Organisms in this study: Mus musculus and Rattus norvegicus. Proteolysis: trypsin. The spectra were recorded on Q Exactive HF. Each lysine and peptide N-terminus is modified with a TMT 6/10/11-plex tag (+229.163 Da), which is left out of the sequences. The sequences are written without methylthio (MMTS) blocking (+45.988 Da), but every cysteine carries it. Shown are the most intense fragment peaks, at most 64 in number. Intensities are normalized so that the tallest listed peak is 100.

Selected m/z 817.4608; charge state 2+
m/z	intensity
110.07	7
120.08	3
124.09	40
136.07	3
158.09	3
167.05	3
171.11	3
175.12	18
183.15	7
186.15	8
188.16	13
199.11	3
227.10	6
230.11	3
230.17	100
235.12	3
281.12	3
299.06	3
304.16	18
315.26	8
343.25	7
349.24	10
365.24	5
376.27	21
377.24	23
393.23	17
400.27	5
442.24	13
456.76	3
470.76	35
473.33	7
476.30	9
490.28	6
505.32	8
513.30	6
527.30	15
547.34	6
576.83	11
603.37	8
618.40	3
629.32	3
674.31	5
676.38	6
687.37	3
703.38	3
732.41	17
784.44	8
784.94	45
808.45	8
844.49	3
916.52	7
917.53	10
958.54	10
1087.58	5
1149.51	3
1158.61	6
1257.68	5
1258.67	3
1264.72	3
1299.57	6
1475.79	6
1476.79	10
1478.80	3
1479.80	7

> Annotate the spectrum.
imm F = 120.08, cleaved tag = 230.17, a1 = 349.24, y1 = 376.27, b1 = 377.24, b2 = 476.30, y2 = 505.32, b3 = 547.34, y3 = 618.40, b4 = 676.38, precursor-H2O++ = 808.45, y5 = 844.49, y7 = 958.54, y8 = 1087.58, y9 = 1158.61, y10 = 1257.68, b10 = 1258.67

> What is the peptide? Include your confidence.
FVAEGGPELEK - 99%

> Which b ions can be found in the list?
b1, b2, b3, b4 and b10.